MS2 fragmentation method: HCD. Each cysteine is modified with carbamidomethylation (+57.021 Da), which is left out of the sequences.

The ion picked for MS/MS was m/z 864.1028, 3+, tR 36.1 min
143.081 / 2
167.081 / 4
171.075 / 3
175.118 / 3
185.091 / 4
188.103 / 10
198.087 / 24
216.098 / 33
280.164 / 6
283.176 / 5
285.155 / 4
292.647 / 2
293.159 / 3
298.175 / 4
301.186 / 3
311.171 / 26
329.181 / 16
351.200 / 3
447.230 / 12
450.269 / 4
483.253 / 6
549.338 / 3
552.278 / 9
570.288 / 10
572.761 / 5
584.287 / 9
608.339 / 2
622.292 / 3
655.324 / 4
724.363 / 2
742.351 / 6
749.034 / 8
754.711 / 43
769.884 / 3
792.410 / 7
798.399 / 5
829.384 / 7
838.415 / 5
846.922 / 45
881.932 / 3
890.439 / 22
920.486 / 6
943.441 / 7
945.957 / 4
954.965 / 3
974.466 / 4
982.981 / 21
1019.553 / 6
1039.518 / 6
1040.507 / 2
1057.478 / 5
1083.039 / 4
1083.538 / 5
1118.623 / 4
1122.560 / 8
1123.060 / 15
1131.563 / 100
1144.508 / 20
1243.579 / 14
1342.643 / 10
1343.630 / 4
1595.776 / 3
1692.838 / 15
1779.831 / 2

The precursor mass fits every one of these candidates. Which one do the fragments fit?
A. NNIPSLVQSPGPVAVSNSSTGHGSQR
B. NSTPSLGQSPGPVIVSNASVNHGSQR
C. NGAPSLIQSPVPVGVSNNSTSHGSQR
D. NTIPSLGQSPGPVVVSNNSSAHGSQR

D, NTIPSLGQSPGPVVVSNNSSAHGSQR.

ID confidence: almost certain
Assigned peaks: 167.081 (int. PS-H2O) | 175.118 (y_1) | 185.091 (int. PS) | 188.103 (a_2) | 198.087 (b_2-H2O) | 216.098 (b_2) | 280.164 (int. IPS-H2O) | 292.647 (y_5++) | 298.175 (int. IPS) | 301.186 (a_3) | 311.171 (b_3-H2O) | 329.181 (b_3) | 351.200 (int. PGPV) | 447.230 (y_4) | 450.269 (int. PGPVV) | 483.253 (int. PSLGQ) | 549.338 (int. PGPVVV) | 570.288 (int. PSLGQS) | 572.761 (y_11++) | 584.287 (y_5) | 608.339 (b_6-H2O) | 622.292 (y_12++) | 655.324 (y_6) | 742.351 (y_7) | 754.711 (y_23+++) | 769.884 (y_15++) | 792.410 (y_24+++) | 798.399 (y_16++) | 829.384 (y_8) | 838.415 (y_17-NH3++) | 846.922 (y_17++) | 881.932 (y_18-NH3++) | 890.439 (y_18++) | 943.441 (y_9) | 945.957 (y_19-NH3++) | 974.466 (y_20-NH3++) | 982.981 (y_20++) | 1039.518 (y_21++) | 1057.478 (y_10) | 1083.039 (y_22++) | 1083.538 (y_22++ 13C) | 1122.560 (y_23-H2O++) | 1123.060 (y_23-NH3++) | 1131.563 (y_23++) | 1144.508 (y_11) | 1243.579 (y_12) | 1342.643 (y_13) | 1595.776 (y_16) | 1692.838 (y_17)